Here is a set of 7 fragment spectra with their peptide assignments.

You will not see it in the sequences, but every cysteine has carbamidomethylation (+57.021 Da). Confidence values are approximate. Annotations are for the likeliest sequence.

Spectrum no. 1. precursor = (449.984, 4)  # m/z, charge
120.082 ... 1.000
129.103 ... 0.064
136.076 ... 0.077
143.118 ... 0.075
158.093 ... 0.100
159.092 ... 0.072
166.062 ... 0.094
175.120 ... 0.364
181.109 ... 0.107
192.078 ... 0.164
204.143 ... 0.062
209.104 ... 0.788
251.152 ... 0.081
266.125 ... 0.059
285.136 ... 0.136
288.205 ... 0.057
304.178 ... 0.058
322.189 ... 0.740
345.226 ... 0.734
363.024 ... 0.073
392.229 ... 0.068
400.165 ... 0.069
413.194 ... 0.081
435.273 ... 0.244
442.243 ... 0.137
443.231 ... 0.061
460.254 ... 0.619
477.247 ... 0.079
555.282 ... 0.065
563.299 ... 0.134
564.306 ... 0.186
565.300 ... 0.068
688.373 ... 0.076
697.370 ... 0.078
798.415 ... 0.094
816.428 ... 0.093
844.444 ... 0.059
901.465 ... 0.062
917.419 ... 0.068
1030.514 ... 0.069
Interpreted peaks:
| m/z | ion |
|---|---|
| 120.08 | F immonium |
| 158.09 | y1-NH3 |
| 175.12 | y1 |
| 181.11 | a2 |
| 209.10 | b2 |
| 251.15 | int(HL) |
| 266.13 | int(HQ) |
| 285.14 | int(FH) |
| 288.21 | y2 |
| 304.18 | b3-H2O |
| 322.19 | b3 |
| 345.23 | y3 |
| 400.17 | int(DFH) |
| 413.19 | int(FHQ) |
| 435.27 | b4 |
| 442.24 | y4-H2O |
| 443.23 | y4-NH3 |
| 460.25 | y4 |
| 477.25 | y8++ |
| 555.28 | b9++ |
| 688.37 | y6 |
| 697.37 | b6 |
| 798.42 | y7-H2O |
| 816.43 | y7 |
| 844.44 | b7 |
Proposed peptide: AHLLFDFHQEVDGLR
Confidence: firm, 99%
Lower-ranked matches: none
Mods: none
Elemental formula: C82H121N23O23
Cleavages seen: 11 of 14
Protein match: Adenylosuccinate synthetase, chloroplastic (PURA, Q96529)
Position in protein: 169-183
Order taken from the database: A1-H2, F5-D6, E10-V11

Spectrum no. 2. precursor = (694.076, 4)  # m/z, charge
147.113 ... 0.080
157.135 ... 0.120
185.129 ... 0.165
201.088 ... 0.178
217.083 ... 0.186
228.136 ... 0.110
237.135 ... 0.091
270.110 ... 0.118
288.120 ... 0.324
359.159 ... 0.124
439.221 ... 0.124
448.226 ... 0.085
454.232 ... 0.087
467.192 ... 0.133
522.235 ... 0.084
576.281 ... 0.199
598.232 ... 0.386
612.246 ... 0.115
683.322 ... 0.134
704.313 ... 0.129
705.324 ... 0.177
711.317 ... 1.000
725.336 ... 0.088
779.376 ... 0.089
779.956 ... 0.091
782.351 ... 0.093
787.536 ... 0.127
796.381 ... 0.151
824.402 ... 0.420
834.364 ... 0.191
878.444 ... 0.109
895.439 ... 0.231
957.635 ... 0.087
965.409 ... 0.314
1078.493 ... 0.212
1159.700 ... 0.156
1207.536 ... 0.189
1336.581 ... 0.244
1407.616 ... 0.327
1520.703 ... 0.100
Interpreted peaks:
| m/z | ion |
|---|---|
| 147.11 | y1 |
| 157.14 | int(LA-CO) |
| 185.13 | int(LA) |
| 201.09 | int(EA) |
| 217.08 | int(SE) |
| 237.14 | b2 |
| 270.11 | int(ASE-H2O) |
| 288.12 | int(ASE) |
| 359.16 | int(AASE) |
| 439.22 | y3 |
| 448.23 | b8++ |
| 467.19 | b4 |
| 576.28 | y4 |
| 598.23 | b5 |
| 683.32 | a6 |
| 704.31 | y11++ |
| 705.32 | y5 |
| 711.32 | b6 |
| 796.38 | y13++ |
| 824.40 | b7 |
| 834.36 | y6 |
| 895.44 | b8 |
| 965.41 | y7 |
| 1078.49 | y8 |
| 1207.54 | y9 |
| 1336.58 | y10 |
| 1407.62 | y11 |
| 1520.70 | y12 |
Proposed peptide: VHDDMLLAASEALAEELMEEHYEK
Confidence: firm, 99%
Lower-ranked matches: none
Mods: none
Elemental formula: C119H185N29O43S2
Cleavages seen: 18 of 23
Order taken from the database: V1-H2, A9-E11, Y22-E23

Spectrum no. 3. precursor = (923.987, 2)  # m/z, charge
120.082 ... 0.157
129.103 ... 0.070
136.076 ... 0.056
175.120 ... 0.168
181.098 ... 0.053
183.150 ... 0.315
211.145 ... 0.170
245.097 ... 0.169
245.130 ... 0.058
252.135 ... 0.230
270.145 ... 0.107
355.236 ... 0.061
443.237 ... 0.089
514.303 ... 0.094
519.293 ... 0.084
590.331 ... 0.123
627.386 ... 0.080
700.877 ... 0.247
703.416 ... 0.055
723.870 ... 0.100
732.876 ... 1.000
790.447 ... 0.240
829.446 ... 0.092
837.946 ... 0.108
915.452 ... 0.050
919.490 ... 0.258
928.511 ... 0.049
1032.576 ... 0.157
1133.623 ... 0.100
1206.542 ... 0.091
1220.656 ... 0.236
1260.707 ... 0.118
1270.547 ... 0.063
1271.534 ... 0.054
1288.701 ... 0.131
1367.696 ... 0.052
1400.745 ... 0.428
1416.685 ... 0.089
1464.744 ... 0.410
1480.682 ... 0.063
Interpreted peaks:
| m/z | ion |
|---|---|
| 175.12 | y1 |
| 183.15 | int(PL-CO) |
| 211.15 | int(PL) |
| 245.10 | int(PM[+15.9949]) |
| 252.14 | b3-H2O |
| 270.15 | b3 |
| 519.29 | y5 |
| 590.33 | y6 |
| 700.88 | y14-CH4SO++ |
| 703.42 | y7 |
| 723.87 | y14-H2O++ |
| 732.88 | y14++ |
| 790.45 | y8 |
| 837.95 | y16++ |
| 919.49 | y9 |
| 1032.58 | y10 |
| 1133.62 | y11 |
| 1220.66 | y12 |
| 1367.70 | y13 |
| 1400.75 | y14-CH4SO |
| 1464.74 | y14 |
Proposed peptide: ATPLPM[+15.9949]STLESLASSAVR
Confidence: firm, 99%
Lower-ranked matches: none
Mods: oxidation on M6
Elemental formula: C78H135N21O28S
Cleavages seen: 13 of 17
Order taken from the database: A1-T2, S14-V17

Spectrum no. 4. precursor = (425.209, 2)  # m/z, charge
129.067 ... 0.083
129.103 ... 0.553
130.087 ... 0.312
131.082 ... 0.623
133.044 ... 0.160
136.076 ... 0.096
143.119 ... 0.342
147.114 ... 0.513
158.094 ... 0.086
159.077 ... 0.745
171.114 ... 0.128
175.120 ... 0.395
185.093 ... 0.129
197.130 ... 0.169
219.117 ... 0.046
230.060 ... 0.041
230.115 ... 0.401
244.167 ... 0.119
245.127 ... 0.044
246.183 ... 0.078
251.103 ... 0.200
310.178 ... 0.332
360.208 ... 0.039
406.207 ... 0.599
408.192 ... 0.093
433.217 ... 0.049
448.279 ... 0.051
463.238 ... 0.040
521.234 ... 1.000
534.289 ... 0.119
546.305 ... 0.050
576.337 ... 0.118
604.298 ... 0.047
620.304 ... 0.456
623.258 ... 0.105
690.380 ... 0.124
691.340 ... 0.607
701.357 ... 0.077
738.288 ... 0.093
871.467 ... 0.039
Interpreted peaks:
| m/z | ion |
|---|---|
| 131.08 | a2 |
| 143.12 | int(AV-CO) |
| 158.09 | y1-NH3 |
| 159.08 | b2 |
| 171.11 | int(AV) |
| 175.12 | y1 |
| 230.12 | b3 |
| 406.21 | y4 |
| 521.23 | y5 |
| 620.30 | y6 |
| 691.34 | y7 |
Proposed peptide: SAAVDSSGR
Confidence: firm, 99%
Lower-ranked matches: none
Mods: none
Elemental formula: C32H56N12O15
Cleavages seen: 5 of 8
Order taken from the database: S1-A2, S6-G8

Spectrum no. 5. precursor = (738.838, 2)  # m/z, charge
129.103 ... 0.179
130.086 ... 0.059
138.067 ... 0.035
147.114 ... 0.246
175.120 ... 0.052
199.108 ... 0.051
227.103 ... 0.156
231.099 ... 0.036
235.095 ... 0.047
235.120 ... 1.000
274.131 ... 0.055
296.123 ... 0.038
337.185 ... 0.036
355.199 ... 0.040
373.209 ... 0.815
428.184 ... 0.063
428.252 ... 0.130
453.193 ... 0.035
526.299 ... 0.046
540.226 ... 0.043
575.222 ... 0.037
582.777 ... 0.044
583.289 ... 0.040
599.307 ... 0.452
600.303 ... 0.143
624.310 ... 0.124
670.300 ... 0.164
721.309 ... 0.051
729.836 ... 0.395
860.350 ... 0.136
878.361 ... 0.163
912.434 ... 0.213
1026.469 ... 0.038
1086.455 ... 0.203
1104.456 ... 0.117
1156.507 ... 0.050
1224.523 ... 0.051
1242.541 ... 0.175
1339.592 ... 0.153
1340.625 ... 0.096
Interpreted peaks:
| m/z | ion |
|---|---|
| 129.10 | y1-H2O |
| 130.09 | y1-NH3 |
| 147.11 | y1 |
| 199.11 | int(EP-CO) |
| 227.10 | int(EP) |
| 235.12 | b2 |
| 355.20 | y3-H2O |
| 373.21 | y3 |
| 453.19 | int(EPEP) |
| 540.23 | int(PSEPE) |
| 599.31 | y5 |
| 670.30 | y12++ |
| 729.84 | p-H2O++ |
| 860.35 | b8-H2O |
| 878.36 | b8 |
| 912.43 | y8 |
| 1026.47 | y9 |
| 1086.46 | b10-H2O |
| 1104.46 | b10 |
| 1224.52 | y11-H2O |
| 1242.54 | y11 |
| 1339.59 | y12 |
Proposed peptide: HPSENPSEPEPEK
Confidence: firm, 99%
Lower-ranked matches: none
Mods: none
Elemental formula: C62H93N17O25
Cleavages seen: 7 of 12
Order taken from the database: S3-E4, P6-E8, P9-E10, P11-E12

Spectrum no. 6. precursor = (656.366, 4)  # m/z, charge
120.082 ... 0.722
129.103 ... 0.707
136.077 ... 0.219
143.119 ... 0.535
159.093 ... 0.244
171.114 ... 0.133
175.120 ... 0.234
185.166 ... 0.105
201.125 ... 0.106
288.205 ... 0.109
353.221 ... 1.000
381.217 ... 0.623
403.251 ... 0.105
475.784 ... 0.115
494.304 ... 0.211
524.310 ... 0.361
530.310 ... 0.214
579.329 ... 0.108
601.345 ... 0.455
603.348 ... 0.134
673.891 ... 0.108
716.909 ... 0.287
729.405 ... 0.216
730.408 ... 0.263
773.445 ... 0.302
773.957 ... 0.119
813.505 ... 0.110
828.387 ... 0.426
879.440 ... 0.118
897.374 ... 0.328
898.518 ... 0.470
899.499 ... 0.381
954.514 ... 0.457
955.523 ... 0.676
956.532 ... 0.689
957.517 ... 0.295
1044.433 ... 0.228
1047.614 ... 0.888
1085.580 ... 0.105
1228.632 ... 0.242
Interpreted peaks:
| m/z | ion |
|---|---|
| 136.08 | Y immonium |
| 143.12 | a2 |
| 171.11 | b2 |
| 175.12 | y1 |
| 288.21 | y2 |
| 475.78 | y8++ |
| 524.31 | y9++ |
| 716.91 | y13++ |
| 773.45 | y14++ |
| 813.51 | y7 |
| 1047.61 | y9 |
Proposed peptide: AVNYQAMSIVLSGIQPHQNLAVIR
Confidence: good, 90%
Lower-ranked matches: none
Mods: none
Elemental formula: C116H192N34O33S
Cleavages seen: 8 of 23
Order taken from the database: A1-V2, N3-V10, S12-Q15, Q18-V22

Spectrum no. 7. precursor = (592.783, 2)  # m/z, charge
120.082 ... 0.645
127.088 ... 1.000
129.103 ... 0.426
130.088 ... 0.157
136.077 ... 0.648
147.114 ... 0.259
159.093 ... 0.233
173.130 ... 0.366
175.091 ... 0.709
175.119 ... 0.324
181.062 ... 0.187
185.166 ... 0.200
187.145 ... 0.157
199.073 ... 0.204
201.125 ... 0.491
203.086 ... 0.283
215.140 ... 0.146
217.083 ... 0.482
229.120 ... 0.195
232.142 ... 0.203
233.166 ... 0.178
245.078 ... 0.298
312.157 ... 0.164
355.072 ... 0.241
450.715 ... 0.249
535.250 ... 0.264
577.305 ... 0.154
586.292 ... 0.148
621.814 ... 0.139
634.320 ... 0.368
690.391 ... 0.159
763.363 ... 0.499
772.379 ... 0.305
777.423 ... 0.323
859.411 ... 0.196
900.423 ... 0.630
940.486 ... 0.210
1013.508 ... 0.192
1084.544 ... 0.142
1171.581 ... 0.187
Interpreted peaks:
| m/z | ion |
|---|---|
| 129.10 | y1-H2O |
| 130.09 | y1-NH3 |
| 136.08 | Y immonium |
| 147.11 | y1 |
| 217.08 | a2 |
| 245.08 | b2 |
| 577.31 | y5 |
| 690.39 | y6 |
| 777.42 | y7 |
| 940.49 | y8 |
Proposed peptide: DEYSLVEAMK
Confidence: firm, 99%
Lower-ranked matches: none
Mods: none
Elemental formula: C51H81N11O19S
Cleavages seen: 5 of 9
Order taken from the database: D1-E2, V6-M9

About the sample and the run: The analysed material came from Arabidopsis thaliana. Enzyme used for proteolysis: trypsin. The measurements were made on Q Exactive.